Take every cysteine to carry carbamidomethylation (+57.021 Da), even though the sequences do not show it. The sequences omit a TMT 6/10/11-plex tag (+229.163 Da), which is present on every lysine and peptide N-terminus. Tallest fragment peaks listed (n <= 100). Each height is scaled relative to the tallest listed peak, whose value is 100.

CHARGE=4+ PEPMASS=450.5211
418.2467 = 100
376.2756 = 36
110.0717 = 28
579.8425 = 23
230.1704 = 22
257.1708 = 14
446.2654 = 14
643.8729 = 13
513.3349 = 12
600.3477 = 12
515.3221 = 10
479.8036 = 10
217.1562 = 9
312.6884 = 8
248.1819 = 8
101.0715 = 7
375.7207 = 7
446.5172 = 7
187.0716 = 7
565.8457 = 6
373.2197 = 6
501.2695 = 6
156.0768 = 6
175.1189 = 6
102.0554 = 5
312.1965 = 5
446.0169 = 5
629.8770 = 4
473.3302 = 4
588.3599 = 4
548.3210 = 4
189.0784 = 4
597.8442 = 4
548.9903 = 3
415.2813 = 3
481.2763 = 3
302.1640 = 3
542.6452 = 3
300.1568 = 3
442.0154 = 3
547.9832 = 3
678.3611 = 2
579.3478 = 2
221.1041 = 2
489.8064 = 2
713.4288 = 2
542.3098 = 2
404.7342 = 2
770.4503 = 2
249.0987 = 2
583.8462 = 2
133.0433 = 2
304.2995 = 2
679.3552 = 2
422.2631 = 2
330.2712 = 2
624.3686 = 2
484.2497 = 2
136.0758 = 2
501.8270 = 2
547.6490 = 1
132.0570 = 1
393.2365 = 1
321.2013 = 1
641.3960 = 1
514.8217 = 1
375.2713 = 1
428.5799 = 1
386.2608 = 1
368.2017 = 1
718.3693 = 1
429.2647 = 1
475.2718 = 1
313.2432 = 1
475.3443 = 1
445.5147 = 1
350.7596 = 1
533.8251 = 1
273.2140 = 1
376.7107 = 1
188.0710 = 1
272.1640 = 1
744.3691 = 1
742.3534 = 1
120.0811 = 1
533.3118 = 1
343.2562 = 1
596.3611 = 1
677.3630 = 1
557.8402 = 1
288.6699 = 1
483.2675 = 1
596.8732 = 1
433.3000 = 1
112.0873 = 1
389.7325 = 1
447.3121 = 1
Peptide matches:
1. LKEEAEQHK, probability 99%
Precursor error: -0.2 ppm; Share of listed intensity explained: 43%; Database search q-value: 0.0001; Protein match: NF-kappa-B essential modulator (Ikbkg, Q6TMG5); Protein positions: 277-285; Measured neutral mass: 1798.055 Da; Order taken from the database: none
Assignments: 376.2756: y1 | 513.3349: y2 | 257.1708: y2^2 | 641.3960: y3 | 321.2013: y3^2 | 343.2562: b1 | 350.7596: b2^2 | 415.2813: b3^2 | 479.8036: b4^2 | 515.3221: b5^2 | 579.8425: b6^2 | 643.8729: b7^2 | 475.2718: b8^3 | 624.3686: y3-NH3 | 312.6884: y3-NH3^2 | 446.0169: precursor-H2O^4 | 446.2654: precursor-NH3^4 | 101.0715: immonium Q | 102.0554: immonium E | 110.0717: immonium H | 230.1704: tag ion | 446.5172: precursor-NH3^4 13C

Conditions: This one is from Rattus norvegicus. Conditions of this sample: material: adenohypophysis; multiplexed conditions: negative control and GnRH (gonadorelin) treated. For digestion, trypsin was used. The instrument in this experiment was Q Exactive HF; ions were fragmented by HCD.